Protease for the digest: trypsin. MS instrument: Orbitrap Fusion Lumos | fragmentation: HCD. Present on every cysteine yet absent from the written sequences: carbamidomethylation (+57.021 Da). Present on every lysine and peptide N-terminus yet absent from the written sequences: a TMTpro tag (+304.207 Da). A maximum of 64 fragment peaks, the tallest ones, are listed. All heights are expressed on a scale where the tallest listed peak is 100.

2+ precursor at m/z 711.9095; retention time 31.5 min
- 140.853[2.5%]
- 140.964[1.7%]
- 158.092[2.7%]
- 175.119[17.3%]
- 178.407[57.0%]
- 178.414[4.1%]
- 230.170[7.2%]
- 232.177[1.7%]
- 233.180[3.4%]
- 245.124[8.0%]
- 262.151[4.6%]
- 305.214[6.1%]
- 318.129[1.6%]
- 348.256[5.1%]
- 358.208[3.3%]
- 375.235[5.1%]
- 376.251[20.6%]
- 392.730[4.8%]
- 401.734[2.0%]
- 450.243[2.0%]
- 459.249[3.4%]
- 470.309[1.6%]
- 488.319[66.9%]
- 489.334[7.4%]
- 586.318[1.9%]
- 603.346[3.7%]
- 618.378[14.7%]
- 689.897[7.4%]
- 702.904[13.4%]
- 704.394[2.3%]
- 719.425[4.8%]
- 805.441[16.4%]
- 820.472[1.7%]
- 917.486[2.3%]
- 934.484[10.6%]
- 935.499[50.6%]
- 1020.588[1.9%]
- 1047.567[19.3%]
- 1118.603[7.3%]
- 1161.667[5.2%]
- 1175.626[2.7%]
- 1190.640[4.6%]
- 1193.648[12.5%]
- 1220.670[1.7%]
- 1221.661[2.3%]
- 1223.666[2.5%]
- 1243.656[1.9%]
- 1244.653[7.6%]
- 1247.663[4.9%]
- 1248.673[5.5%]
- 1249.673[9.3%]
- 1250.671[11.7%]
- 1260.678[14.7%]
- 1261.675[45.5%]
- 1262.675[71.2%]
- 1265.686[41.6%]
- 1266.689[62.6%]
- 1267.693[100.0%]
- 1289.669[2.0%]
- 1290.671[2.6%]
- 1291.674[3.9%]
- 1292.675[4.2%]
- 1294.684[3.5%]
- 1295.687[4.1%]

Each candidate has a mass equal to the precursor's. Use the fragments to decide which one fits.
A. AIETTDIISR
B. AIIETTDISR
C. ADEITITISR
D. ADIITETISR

The answer is A, AIETTDIISR.

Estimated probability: 99%
Labelled peaks: 158.09 = y1-NH3, 175.12 = y1, 245.12 = y2-NH3, 262.15 = y2, 305.21 = tag ion, 318.13 = TTD internal, 348.26 = a1, 358.21 = y3-NH3, 375.24 = y3, 376.25 = b1, 470.31 = y4-H2O, 488.32 = y4, 489.33 = b2, 586.32 = y5-NH3, 603.35 = y5, 618.38 = b3, 702.90 = prec-H2O++, 704.39 = y6, 719.43 = b4, 805.44 = y7, 820.47 = b5, 917.49 = b6-H2O, 934.48 = y8, 935.50 = b6, 1047.57 = y9, 1161.67 = b8